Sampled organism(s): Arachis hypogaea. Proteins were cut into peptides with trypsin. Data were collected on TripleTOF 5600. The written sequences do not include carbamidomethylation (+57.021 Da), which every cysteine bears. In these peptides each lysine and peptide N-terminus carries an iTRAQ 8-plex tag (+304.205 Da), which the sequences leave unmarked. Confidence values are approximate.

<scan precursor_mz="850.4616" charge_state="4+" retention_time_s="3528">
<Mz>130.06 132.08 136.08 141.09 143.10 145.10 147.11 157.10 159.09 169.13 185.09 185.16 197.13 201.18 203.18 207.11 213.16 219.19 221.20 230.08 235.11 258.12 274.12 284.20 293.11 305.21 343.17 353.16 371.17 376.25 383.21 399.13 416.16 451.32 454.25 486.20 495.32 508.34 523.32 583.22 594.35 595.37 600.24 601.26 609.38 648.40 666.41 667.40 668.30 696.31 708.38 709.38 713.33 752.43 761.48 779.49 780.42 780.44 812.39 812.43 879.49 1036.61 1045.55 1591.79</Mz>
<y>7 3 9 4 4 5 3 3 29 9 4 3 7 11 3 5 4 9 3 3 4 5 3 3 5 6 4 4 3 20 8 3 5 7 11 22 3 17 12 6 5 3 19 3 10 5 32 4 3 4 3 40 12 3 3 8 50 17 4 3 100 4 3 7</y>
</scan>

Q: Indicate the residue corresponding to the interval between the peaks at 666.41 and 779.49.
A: The match is leucine or isoleucine (L/I): gap 113.08, residue mass 113.08.

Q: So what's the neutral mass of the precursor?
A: Subtract 1.00728 from the m/z and multiply the result by 4: 3397.817 Da.

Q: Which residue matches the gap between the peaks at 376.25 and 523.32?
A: The distance between the peaks is 147.07, which fits the residue mass of phenylalanine (F), 147.07.

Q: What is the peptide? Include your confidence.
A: AFADAVPSWDNIVIAYEPVWAIGTGK 0.99

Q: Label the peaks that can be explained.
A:
* 136.08 = imm Y
* 157.10 = internal-PS-CO
* 159.09 = imm W
* 169.13 = internal-VP-CO
* 185.09 = internal-PS
* 185.16 = internal-IV-CO
* 197.13 = internal-VP
* 207.11 = internal-AY-CO
* 213.16 = internal-IV
* 230.08 = internal-DN
* 235.11 = internal-AY
* 258.12 = internal-WA
* 293.11 = internal-YE
* 376.25 = b1+
* 383.21 = internal-PVW
* 416.16 = internal-WDN
* 451.32 = y1+
* 495.32 = a2+
* 508.34 = y2+
* 523.32 = b2+
* 594.35 = b3+
* 600.24 = internal-PSWDN
* 609.38 = y3+
* 648.40 = y4-H2O+
* 666.41 = y4+
* 709.38 = b4+
* 761.48 = y5-H2O+
* 779.49 = y5+
* 780.42 = b5+
* 879.49 = b6+
* 1036.61 = y7+
* 1045.55 = b8-H2O+
* 1591.79 = b12+

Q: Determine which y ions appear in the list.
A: y1, y2, y3, y4, y5 and y7.

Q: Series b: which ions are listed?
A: b1, b2, b3, b4, b5, b6 and b12.